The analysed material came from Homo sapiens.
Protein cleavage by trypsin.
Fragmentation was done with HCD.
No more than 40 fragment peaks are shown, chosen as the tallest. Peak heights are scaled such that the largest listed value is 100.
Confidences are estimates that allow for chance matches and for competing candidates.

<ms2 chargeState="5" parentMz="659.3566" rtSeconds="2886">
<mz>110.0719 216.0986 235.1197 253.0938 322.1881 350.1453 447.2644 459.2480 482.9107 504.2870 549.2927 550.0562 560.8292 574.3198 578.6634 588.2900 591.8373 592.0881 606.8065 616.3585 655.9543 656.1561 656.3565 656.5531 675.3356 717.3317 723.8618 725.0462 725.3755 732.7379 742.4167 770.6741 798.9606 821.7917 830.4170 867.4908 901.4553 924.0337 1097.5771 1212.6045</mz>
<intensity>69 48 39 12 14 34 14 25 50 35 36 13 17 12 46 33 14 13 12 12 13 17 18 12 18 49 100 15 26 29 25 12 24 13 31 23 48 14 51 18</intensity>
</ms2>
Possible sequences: {"SQLKVLSHNLYTVLHIPHDPVALEEHFR": 0.99}
Mods: none
Formula: C151H234N42O41
Theoretical neutral mass: 3291.7517 Da
Error: -1.5 ppm
Share of listed intensity explained: 94%
Protein's organism: Homo sapiens
Measured neutral mass: 3291.747 Da
Order taken from the database: S1-Q2, L3-H8, Y11-V13, P20-V21, F27-R28
Peaks accounted for:
723.86 → y(12)^2+
110.07 → Imm-H
1097.58 → y(9)
482.91 → y(12)^3+
717.33 → y(5)
901.46 → y(7)
216.10 → b(2)
578.66 → b(15)^3+
235.12 → internal PH
549.29 → y(9)^2+
504.29 → b(9)^2+
350.15 → internal PHD
588.29 → y(4)
830.42 → y(6)
732.74 → b(19)^3+
725.38 → y(18)^3+ 13C
742.42 → b(13)^2+
459.25 → y(3)
798.96 → b(14)^2+
867.49 → b(15)^2+
1212.60 → y(10)
656.36 → precursor-NH3^5+ 13C2
675.34 → y(11)^2+
656.16 → precursor-NH3^5+ 13C
560.83 → b(10)^2+
725.05 → y(18)^3+
924.03 → b(16)^2+
322.19 → y(2)
447.26 → b(8)^2+
821.79 → b(22)^3+
655.95 → precursor-NH3^5+
616.36 → b(16)^3+
656.55 → precursor-NH3^5+ 13C3
253.09 → internal HD
606.81 → y(10)^2+